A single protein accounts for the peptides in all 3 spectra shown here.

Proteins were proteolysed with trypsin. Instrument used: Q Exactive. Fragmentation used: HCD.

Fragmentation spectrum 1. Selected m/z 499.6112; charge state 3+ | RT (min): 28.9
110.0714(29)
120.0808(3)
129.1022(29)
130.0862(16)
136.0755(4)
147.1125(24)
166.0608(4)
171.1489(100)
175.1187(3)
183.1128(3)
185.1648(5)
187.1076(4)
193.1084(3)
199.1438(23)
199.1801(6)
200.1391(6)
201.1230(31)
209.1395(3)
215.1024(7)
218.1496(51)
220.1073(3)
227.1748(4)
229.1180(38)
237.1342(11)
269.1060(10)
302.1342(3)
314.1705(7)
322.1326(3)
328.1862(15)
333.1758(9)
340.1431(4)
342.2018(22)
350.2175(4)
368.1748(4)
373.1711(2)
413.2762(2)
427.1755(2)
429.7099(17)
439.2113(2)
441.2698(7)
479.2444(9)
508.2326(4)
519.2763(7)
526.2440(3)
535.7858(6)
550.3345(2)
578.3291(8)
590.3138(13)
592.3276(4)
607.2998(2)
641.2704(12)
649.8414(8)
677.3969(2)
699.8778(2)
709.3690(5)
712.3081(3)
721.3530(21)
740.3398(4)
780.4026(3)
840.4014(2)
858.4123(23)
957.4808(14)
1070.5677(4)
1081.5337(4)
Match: VVDLIVHMASVDAK 99%
Peaks accounted for: 110.07 [Imm-H], 129.10 [y1-H2O+], 130.09 [y1-NH3+], 147.11 [y1+], 171.15 [a2+], 187.11 [int(SV)], 199.14 [b2+], 199.18 [int(LI-CO)], 200.14 [y2-H2O+], 201.12 [y2-NH3+], 209.14 [int(VH-CO)], 215.10 [int(VD)], 218.15 [y2+], 227.17 [int(LI)], 229.12 [int(DL)], 237.13 [int(VH)], 269.11 [int(HM)], 302.13 [int(SVD)], 314.17 [b3+], 328.19 [int(VDL)], 333.18 [y3+], 340.14 [int(HMA)], 342.20 [int(DLI)], 350.22 [int(IVH)], 368.17 [int(VHM)], 373.17 [int(ASVD)], 427.18 [int(HMAS)], 429.71 [y8++], 439.21 [int(VHMA)], 441.27 [int(VDLI)], 479.24 [y9++], 519.28 [y5+], 535.79 [y10++], 590.31 [y6+], 592.33 [y11++], 649.84 [y12++], 721.35 [y7+], 840.40 [y8-H2O+], 858.41 [y8+], 957.48 [y9+], 1070.57 [y10+]

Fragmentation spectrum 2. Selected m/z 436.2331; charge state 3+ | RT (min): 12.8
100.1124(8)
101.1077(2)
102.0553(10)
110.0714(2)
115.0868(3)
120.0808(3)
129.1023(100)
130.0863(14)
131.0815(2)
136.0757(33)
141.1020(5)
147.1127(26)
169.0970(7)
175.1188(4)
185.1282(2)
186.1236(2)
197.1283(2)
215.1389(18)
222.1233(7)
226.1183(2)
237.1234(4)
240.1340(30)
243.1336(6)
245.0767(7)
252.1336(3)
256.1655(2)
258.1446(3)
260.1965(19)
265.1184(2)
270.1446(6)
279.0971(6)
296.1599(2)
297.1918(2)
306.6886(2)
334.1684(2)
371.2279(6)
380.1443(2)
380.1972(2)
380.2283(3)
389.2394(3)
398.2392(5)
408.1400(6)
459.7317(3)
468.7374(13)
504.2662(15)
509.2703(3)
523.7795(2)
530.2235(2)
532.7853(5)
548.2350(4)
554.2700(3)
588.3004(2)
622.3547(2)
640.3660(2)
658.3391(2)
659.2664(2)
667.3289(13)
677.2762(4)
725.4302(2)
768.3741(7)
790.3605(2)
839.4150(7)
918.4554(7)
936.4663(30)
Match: LEKPATYDEIK 99%
Peaks accounted for: 101.11 [Imm-K], 102.06 [Imm-E], 129.10 [y1-H2O+], 130.09 [y1-NH3+], 136.08 [Imm-Y], 141.10 [int(PA-CO)], 147.11 [y1+], 169.10 [int(PA)], 215.14 [a2+], 237.12 [int(TY-CO)], 240.13 [int(EK-H2O)], 243.13 [b2+], 245.08 [int(DE)], 252.13 [int(PAT-H2O)], 258.14 [int(EK)], 260.20 [y2+], 265.12 [int(TY)], 270.14 [int(PAT)], 279.10 [int(YD)], 297.19 [int(KPA)], 334.17 [y5++], 371.23 [b3+], 380.14 [int(TYD)], 389.24 [y3+], 398.24 [int(KPAT)], 408.14 [int(YDE)], 459.73 [b8++], 468.74 [y8++], 504.27 [y4+], 523.78 [y9-H2O++], 532.79 [y9++], 548.24 [int(PATYD)], 588.30 [y10-H2O++], 622.35 [b6-H2O+], 640.37 [b6+], 667.33 [y5+], 677.28 [int(PATYDE)], 768.37 [y6+], 839.42 [y7+], 918.46 [b8+], 936.47 [y8+]

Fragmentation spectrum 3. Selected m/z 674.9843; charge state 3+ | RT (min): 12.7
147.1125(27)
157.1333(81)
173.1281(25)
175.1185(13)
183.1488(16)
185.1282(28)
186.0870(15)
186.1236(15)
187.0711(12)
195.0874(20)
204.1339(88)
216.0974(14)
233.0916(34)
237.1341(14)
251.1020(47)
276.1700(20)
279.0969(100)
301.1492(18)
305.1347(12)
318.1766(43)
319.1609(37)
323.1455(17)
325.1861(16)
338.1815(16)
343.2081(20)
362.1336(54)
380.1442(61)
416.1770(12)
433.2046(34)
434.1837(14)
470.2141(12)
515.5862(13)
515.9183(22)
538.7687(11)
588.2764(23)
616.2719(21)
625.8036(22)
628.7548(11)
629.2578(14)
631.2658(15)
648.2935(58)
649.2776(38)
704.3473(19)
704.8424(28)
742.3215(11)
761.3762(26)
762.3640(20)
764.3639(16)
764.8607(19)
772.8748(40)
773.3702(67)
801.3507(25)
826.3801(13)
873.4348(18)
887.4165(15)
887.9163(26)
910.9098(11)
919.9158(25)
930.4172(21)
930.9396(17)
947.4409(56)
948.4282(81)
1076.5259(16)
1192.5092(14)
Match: YDTVHGQFKGEISQDNGK 90%
Peaks accounted for: 147.11 [y1+], 186.09 [int(GQ)], 186.12 [y2-H2O+], 187.07 [int(GE)], 195.09 [int(HG)], 204.13 [y2+], 216.10 [int(SQ)], 237.13 [int(VH)], 251.10 [a2+], 276.17 [int(FK)], 279.10 [b2+], 301.15 [y3-NH3+], 318.18 [y3+], 323.15 [int(HGQ)], 338.18 [int(TVH)], 362.13 [b3-H2O+], 380.14 [b3+], 416.18 [y4-NH3+], 433.20 [y4+], 470.21 [int(HGQF)], 588.28 [a5+], 616.27 [b5+], 631.27 [y6-NH3+], 648.29 [y6+], 704.35 [y13++], 704.84 [y13++ iso1], 761.38 [y7+], 764.36 [y14-NH3++], 764.86 [y14-NH3++ iso1], 772.87 [y14++], 773.37 [y14++ iso1], 801.35 [b7+], 930.42 [b8-H2O+], 947.44 [y9+], 948.43 [b8+]

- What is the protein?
  Glyceraldehyde-3-phosphate dehydrogenase (Cthe_0137, A3DBP9, Acetivibrio thermocellus).

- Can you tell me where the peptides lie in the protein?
  YDTVHGQFKGEISQDNGK (48-65), LEKPATYDEIK (248-258), VVDLIVHMASVDAK (323-336).

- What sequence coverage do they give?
  43 of 336 residues (13%).